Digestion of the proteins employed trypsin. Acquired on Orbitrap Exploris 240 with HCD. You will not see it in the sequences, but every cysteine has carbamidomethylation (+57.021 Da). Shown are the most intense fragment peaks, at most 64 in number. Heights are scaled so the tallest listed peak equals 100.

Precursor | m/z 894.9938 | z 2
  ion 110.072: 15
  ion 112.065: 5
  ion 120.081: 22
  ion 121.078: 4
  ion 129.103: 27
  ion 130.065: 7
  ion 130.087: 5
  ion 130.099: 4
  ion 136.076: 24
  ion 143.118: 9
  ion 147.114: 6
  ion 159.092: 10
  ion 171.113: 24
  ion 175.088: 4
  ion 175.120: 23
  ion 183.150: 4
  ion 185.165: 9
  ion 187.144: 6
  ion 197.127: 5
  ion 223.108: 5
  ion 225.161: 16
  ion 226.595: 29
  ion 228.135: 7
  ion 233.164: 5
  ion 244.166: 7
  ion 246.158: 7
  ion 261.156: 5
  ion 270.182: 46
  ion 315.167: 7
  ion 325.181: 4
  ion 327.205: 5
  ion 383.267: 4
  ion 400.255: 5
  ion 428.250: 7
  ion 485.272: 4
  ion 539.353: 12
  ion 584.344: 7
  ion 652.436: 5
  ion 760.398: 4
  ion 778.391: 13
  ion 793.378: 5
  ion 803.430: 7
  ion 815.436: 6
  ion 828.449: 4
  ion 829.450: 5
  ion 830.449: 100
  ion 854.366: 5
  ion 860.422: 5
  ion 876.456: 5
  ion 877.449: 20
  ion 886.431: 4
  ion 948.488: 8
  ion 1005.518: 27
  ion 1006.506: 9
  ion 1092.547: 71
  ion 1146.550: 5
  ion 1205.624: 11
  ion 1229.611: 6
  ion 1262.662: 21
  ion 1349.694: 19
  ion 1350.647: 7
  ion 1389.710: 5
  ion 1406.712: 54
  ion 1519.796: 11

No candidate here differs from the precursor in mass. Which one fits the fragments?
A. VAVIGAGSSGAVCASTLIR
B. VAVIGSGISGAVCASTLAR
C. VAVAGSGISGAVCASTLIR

VAVIGSGISGAVCASTLAR (B).

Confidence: confident, 99%
Peak identities:
| m/z | ion |
|---|---|
| 1092.547 | y11 |
| 1406.712 | y15 |
| 270.182 | b3 |
| 1005.518 | y10 |
| 171.113 | b2 |
| 175.120 | y1 |
| 1262.662 | y13 |
| 877.449 | y8 |
| 1349.694 | y14 |
| 778.391 | y7 |
| 1519.796 | y16 |
| 1205.624 | y12 |
| 143.118 | a2 |
| 948.488 | y9 |
| 246.158 | y2 |
| 315.167 | int(IGSG) |
| 228.135 | int(GAV) |
| 584.344 | b7 |
| 860.422 | y8-NH3 |
| 760.398 | y16^2 |
| 383.267 | b4 |